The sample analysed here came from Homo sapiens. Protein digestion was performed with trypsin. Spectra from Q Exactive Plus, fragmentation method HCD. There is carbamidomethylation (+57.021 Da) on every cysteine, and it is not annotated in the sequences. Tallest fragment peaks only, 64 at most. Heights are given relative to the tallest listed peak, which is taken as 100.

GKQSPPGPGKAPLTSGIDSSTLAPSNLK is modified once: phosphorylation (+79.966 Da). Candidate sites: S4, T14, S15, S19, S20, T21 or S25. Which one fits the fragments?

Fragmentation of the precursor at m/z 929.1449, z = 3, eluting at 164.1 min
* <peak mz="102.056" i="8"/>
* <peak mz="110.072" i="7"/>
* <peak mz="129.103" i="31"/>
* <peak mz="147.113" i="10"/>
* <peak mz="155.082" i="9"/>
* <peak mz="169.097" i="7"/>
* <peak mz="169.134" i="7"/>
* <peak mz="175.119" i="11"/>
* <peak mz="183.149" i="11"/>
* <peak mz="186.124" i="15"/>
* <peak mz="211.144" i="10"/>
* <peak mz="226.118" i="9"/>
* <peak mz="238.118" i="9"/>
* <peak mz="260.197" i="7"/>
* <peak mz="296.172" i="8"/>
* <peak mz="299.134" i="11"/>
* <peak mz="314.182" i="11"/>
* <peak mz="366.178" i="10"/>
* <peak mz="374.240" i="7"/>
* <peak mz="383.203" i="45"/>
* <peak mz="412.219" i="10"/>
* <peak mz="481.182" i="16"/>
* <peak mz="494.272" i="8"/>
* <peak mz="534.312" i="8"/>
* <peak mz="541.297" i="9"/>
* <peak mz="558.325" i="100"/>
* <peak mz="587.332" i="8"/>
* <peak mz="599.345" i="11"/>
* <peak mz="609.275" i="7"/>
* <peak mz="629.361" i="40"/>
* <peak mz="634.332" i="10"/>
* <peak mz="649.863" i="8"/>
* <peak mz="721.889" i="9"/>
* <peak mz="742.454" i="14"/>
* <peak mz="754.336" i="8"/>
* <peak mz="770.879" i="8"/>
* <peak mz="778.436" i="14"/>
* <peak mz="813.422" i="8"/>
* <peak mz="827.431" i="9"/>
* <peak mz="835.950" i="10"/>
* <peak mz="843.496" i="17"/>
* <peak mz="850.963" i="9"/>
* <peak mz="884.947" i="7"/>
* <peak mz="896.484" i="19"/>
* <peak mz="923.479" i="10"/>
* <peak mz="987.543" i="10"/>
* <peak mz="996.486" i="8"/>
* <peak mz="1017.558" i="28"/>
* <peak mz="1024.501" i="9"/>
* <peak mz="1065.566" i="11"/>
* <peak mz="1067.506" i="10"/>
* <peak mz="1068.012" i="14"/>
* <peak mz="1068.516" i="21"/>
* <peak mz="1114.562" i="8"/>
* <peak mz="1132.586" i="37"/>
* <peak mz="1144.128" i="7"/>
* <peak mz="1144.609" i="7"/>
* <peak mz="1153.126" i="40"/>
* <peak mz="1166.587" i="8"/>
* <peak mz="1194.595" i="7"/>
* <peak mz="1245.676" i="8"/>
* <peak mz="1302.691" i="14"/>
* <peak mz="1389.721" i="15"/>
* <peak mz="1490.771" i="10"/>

Localization to S4 is in line with b4 at 481.182, y24^2+ at 1153.126 and y15 at 1490.771; localization to T14 is not. It is S4, and not S15, that fits b4 at 481.182, y24^2+ at 1153.126 and y14 at 1389.721. On the basis of y10 at 1017.558, y11 at 1132.586 and y24^2+ at 1153.126, the site that fits is S4, not S19. S4 carries the modification: GKQS(+79.97)PPGPGKAPLTSGIDSSTLAPSNLK.

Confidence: almost certain
Fragment matches: 147.113 y1; 260.197 y2; 374.240 y3; 558.325 y5; 629.361 y6; 742.454 y7; 843.496 y8; 1017.558 y10; 1132.586 y11; 1245.676 y12; 1302.691 y13; 1389.721 y14; 1490.771 y15; 850.963 y17^2+; 1153.126 y24^2+; 186.124 b2; 314.182 b3; 481.182 b4; 770.879 b16^2+; 827.431 b17^2+; 1114.562 b23^2+; 129.103 y1-H2O; 541.297 y5-NH3; 1144.128 y24-H2O^2+; 1144.609 y24-NH3^2+; 169.097 b2-NH3; 296.172 b3-H2O; 383.203 b4-H3PO4; 634.332 b7-H3PO4; 987.543 b11-H3PO4; 1067.506 b11-H2O; 494.272 b11-H3PO4^2+; 599.345 b13-H3PO4^2+; 649.863 b14-H3PO4^2+; 721.889 b16-H3PO4^2+; 778.436 b17-H3PO4^2+; 835.950 b18-H3PO4^2+; 1065.566 b23-H3PO4^2+; 896.484 precursor-H3PO4^3+; 155.082 PG internal; 183.149 PL-CO internal; 211.144 PL internal; 299.134 PSN internal; 412.219 PSNL internal